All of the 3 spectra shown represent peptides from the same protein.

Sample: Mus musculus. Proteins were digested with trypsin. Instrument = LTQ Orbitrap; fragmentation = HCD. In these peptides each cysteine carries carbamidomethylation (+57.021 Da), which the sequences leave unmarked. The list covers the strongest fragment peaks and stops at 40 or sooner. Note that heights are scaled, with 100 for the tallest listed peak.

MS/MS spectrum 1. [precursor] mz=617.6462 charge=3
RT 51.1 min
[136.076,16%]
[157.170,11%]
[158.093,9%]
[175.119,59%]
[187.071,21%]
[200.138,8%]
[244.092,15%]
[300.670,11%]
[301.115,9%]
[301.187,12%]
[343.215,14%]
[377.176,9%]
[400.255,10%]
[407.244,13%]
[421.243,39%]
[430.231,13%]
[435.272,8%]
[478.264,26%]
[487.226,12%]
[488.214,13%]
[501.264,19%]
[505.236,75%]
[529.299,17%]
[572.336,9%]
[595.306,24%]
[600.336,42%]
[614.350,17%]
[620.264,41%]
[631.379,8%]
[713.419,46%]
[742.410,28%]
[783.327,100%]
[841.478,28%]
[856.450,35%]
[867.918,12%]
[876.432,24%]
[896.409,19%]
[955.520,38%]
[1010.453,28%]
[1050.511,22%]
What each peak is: 783.327 [y6], 505.236 [y4], 175.119 [y1], 713.419 [b7], 600.336 [b6], 620.264 [y5], 421.243 [b8^2], 955.520 [b9], 841.478 [b8], 1010.453 [y8], 478.264 [b9^2], 876.432 [y15^2], 896.409 [y7], 529.299 [b5], 136.076 [Imm-Y], 244.092 [int DQ], 488.214 [y4-NH3], 430.231 [int SGK(me2)E], 867.918 [y15-NH3^2], 487.226 [y4-H2O], 301.187 [int SGK(me2)], 300.670 [b6^2], 400.255 [b4], 158.093 [y1-NH3], 572.336 [a6], 377.176 [y3]
Top hit: (me2)-ASGK(me2)EALQNIYDQSDR, probability 0.90

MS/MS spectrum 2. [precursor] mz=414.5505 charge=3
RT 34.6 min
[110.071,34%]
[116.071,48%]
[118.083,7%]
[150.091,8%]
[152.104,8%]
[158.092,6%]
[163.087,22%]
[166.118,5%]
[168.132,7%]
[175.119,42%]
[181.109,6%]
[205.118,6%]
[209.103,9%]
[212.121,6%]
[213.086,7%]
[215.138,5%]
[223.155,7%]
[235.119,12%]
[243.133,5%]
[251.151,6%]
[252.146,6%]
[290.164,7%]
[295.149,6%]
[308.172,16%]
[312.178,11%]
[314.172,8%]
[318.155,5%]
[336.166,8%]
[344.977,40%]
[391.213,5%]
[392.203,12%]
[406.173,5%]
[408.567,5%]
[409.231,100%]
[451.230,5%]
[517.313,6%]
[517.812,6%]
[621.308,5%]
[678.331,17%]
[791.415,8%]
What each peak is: 409.231 [y3], 116.071 [a1], 175.119 [y1], 110.071 [Imm-H], 678.331 [y6], 308.172 [int VAH], 235.119 [int PH], 392.203 [y3-NH3], 312.178 [y2], 209.103 [int AH], 314.172 [b3], 791.415 [y7], 213.086 [int PD], 223.155 [int HL-CO], 181.109 [int AH-CO], 295.149 [y2-NH3], 251.151 [int HL], 205.118 [y3^2], 158.092 [y1-NH3], 451.230 [b4], 243.133 [b2], 215.138 [a2], 621.308 [y5]
Top hit: (me2)-DVAHLGPDPHR, probability 0.90

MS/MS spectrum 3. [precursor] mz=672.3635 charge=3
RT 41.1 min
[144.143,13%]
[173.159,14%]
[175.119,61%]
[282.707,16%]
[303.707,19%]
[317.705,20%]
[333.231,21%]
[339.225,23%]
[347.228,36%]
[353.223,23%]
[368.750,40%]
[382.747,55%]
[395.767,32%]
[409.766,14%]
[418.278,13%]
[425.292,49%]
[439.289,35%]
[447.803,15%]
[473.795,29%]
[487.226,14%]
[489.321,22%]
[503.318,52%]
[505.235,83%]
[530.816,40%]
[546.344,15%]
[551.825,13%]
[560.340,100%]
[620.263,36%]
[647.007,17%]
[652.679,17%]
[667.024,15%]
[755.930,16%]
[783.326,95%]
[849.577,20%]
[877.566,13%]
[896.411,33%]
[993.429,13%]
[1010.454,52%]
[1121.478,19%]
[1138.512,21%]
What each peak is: 560.340 [b10^2], 783.326 [y6], 505.235 [y4], 175.119 [y1], 382.747 [b7^2], 503.318 [b9^2], 1010.454 [y8], 620.263 [y5], 439.289 [b8^2], 896.411 [y7], 1138.512 [y9], 849.577 [a8], 1121.478 [y9-NH3], 282.707 [b5^2], 755.930 [b13^2], 487.226 [y4-H2O], 551.825 [b10-NH3^2], 877.566 [b8], 993.429 [y8-NH3]
Top hit: (me2+4)-RASGK(me2+4)EALQNIYDQSDR, probability 0.90

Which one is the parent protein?
Dihydropyrimidinase-related protein 2 (Dpysl2, A0AAQ4VMY7).

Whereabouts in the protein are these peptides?
DVAHLGPDPHR (70-80), RASGKEALQNIYDQSDR (101-117), ASGKEALQNIYDQSDR (102-117).

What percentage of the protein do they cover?
4%, that is 28 of 673 residues.